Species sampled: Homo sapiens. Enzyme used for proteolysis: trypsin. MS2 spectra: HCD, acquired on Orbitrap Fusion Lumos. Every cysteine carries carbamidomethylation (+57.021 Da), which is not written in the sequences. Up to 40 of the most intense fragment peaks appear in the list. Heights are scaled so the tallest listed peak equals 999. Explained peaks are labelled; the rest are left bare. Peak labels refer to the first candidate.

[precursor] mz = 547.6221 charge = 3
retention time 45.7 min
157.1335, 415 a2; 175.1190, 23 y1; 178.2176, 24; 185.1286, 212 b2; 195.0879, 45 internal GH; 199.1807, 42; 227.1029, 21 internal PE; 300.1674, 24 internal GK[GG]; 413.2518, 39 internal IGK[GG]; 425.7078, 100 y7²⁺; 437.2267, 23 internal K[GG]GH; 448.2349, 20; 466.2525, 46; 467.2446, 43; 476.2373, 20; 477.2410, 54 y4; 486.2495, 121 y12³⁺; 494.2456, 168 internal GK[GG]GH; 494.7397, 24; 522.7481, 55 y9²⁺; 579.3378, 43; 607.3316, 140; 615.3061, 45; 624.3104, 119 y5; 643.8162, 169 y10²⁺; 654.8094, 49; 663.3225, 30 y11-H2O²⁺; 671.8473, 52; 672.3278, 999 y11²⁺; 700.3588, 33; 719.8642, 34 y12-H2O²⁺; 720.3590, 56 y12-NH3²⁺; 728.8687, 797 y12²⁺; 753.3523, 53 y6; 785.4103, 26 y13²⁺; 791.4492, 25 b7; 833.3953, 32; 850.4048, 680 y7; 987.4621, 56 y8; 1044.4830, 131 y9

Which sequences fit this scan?
ALIGK[GG]GHPEFSTNR (0.99)